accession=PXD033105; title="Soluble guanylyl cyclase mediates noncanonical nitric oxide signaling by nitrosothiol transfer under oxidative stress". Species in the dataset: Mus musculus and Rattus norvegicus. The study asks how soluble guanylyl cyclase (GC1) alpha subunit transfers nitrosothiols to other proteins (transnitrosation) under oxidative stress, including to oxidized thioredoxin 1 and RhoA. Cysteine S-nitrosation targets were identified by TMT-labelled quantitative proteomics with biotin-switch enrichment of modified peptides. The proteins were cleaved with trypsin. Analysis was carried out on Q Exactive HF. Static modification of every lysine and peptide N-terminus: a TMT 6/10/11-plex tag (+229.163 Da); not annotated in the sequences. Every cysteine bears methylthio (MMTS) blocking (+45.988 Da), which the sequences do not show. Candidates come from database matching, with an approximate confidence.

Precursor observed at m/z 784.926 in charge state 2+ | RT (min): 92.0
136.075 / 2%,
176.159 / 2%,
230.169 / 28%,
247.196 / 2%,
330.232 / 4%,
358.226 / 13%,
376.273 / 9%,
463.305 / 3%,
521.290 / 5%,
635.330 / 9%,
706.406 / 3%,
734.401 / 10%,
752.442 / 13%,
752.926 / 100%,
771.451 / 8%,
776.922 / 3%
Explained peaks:
y1 +K	376.27
y2 +S	463.31
b1 +Q	358.23
b2 +Y	521.29
b3 +N	635.33
b4 +V	734.40
y6-CH4SO	771.45
a1	330.23
a4	706.41
p-CH4SO^2	752.93
immonium Y	136.08
whole tag	230.17
Plausible peptides:
#1 QYNVGPM(+15.99)ASK, probability 0.99
Modifications: oxidation on M7; Molecular formula: C63[13C]8H115N15[15N]2O20S; Calculated mass: 1567.8434 Da; Bonds covered: 6 of 9; Species: Rattus norvegicus; Measured neutral mass: 1567.837 Da